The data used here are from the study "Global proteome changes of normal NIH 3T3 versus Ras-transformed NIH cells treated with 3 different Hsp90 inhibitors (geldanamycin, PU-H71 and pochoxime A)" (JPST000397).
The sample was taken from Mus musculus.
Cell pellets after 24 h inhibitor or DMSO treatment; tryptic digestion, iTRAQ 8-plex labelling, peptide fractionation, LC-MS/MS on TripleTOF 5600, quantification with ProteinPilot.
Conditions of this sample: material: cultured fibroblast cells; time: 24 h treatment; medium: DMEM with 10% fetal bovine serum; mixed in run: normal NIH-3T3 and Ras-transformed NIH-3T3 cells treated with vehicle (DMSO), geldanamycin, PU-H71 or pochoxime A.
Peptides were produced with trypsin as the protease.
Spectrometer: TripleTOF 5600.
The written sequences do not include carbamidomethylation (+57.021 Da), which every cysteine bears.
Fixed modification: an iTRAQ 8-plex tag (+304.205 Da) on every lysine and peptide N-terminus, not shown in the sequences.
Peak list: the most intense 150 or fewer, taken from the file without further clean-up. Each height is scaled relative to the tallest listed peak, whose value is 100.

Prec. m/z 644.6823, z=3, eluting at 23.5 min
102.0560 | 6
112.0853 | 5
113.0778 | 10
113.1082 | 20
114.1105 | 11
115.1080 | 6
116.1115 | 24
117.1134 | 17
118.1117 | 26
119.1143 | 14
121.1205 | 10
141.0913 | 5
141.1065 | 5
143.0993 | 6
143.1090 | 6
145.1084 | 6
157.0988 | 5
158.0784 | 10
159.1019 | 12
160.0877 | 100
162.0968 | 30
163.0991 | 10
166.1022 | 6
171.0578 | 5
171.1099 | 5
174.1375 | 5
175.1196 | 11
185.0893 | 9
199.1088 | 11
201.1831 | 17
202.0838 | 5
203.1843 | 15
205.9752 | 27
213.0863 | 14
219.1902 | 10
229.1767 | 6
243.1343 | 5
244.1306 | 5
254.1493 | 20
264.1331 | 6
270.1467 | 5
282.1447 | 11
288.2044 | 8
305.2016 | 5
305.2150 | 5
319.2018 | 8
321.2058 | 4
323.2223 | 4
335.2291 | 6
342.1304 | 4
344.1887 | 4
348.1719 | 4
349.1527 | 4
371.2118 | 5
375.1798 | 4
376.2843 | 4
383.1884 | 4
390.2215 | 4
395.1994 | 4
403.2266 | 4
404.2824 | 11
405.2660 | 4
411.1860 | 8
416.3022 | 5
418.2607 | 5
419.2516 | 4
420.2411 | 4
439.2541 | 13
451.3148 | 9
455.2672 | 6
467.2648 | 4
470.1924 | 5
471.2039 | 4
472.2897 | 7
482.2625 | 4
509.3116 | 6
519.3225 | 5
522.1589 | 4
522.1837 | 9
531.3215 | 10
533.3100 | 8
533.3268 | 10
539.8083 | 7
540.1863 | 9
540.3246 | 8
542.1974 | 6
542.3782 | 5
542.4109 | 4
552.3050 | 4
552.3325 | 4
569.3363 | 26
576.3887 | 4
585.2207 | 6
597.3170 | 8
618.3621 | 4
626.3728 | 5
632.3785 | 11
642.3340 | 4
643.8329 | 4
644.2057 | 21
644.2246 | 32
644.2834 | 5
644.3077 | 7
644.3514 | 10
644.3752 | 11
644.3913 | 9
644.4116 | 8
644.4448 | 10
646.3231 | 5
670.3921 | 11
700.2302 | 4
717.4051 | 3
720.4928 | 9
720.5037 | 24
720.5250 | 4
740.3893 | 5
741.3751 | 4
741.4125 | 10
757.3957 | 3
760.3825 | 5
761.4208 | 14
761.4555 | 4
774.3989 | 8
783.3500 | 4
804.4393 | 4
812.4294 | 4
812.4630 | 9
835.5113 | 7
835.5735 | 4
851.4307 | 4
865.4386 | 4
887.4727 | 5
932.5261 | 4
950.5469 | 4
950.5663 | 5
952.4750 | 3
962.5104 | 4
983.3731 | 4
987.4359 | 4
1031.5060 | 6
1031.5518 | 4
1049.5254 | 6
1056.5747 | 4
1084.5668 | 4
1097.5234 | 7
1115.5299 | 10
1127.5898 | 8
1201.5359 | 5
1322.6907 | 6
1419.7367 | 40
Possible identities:
- VEVESGGSAAATPPLSR [very strong, 99%]
PTMs: only the fixed ones | Theoretical neutral mass: 1931.0267 Da | Bond coverage: 13 of 16 | Protein's organism: Mus musculus | Residues whose order the peaks leave open: P14-S16
Peak identities: 102.06 is imm. E, 112.09 is imm. R-NH3, 113.11 is tag reporter, 114.11 is tag reporter, 115.11 is tag reporter, 116.11 is tag reporter, 117.11 is tag reporter, 118.11 is tag reporter, 119.11 is tag reporter, 121.12 is tag reporter, 175.12 is y1+, 371.21 is y7++, 376.28 is a1+, 404.28 is b1+, 455.27 is y4-NH3+, 472.29 is y4+, 533.33 is b2+, 552.31 is y5-NH3+, 569.34 is y5+, 632.38 is b3+, 670.39 is y6+, 741.41 is y7+, 761.42 is b4+, 812.46 is y8+, 887.47 is b6-H2O+, 962.51 is b7+, 1049.53 is b8+, 1084.57 is y12+